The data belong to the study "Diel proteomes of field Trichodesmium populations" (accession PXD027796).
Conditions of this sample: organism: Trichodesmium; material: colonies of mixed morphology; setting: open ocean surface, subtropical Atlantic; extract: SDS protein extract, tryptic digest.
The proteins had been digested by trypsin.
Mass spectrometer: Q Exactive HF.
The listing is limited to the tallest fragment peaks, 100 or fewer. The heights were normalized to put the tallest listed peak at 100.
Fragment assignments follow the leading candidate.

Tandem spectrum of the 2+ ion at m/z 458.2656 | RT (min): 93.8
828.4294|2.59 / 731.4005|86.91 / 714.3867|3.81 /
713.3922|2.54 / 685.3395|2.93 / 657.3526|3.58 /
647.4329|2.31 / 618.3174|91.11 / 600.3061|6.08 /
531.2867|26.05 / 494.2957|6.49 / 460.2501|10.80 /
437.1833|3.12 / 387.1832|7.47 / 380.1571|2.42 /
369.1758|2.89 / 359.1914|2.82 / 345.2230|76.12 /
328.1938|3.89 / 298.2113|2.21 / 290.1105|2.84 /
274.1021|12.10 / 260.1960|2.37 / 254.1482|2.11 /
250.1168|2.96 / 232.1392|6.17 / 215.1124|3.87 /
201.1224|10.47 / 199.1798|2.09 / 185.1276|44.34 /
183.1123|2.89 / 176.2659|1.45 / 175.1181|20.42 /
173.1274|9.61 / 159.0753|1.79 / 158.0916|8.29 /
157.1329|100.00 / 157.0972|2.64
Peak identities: y1 at 175.1181, y2 at 232.1392, y3 at 345.2230, y4 at 460.2501, y5 at 531.2867, y6 at 618.3174, y7 at 731.4005, b2 at 185.1276, b3 at 298.2113, y1-NH3 at 158.0916, y2-NH3 at 215.1124, y3-NH3 at 328.1938, y6-H2O at 600.3061, y7-H2O at 713.3922, a2 at 157.1329, internal SA at 159.0753, internal LS-CO at 173.1274, internal LS-H2O at 183.1123, internal LS at 201.1224, internal SAD at 274.1021, internal LSAD at 387.1832
First choice: AILSADLGR
Confidence: very strong
PTMs: none | Monoisotopic mass: 914.5185 Da | Cleavages seen: 7 of 8